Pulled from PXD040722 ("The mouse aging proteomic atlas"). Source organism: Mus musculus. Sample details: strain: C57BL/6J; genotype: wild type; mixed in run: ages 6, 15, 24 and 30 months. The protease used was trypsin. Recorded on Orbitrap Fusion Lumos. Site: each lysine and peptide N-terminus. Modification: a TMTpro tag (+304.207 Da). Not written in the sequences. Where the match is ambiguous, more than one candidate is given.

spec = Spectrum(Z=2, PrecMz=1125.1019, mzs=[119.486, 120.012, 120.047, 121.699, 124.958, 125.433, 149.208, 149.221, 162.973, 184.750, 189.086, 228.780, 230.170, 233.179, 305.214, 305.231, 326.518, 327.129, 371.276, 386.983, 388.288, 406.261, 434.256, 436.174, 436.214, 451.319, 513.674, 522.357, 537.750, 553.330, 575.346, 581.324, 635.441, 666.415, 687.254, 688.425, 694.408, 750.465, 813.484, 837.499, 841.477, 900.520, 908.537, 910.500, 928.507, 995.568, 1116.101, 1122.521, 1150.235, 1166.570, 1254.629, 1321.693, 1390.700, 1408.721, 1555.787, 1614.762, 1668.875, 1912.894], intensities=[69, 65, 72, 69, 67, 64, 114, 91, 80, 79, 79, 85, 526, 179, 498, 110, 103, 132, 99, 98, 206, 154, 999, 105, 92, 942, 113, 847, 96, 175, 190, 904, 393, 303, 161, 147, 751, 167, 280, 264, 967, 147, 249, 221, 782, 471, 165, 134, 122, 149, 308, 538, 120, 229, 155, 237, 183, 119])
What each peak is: 451.319 is y1; 522.357 is y2; 635.441 is y3; 750.465 is y4; 837.499 is y5; 908.537 is y6; 995.568 is y7; 1321.693 is y10; 1408.721 is y11; 1555.787 is y12; 1668.875 is y13; 434.256 is b1; 581.324 is b2; 694.408 is b3; 841.477 is b4; 928.507 is b5; 1254.629 is b8; 1614.762 is b12; 1390.700 is y11-H2O; 910.500 is b5-H2O; 406.261 is a1; 553.330 is a2; 666.415 is a3; 813.484 is a4; 900.520 is a5; 1116.101 is p-H2O++; 327.129 is internal PND; 305.214 is intact tag
Top candidate: EFLFSPNDSASDIAK
Probability: 99%
Alternatives: none
Modifications: only the fixed ones
Molecular formula: C89[13C]14H159N19[15N]4O32
Precursor mass error: +0.9 ppm
Bonds covered: 12 of 14
Protein match: Ubiquitin-like protein 3 (Ubl3, Q9Z2M6)
Protein positions: 23-37
Organism: Mus musculus
Measured neutral mass: 2248.189 Da
Order not fixed by the main ion series: P6-D8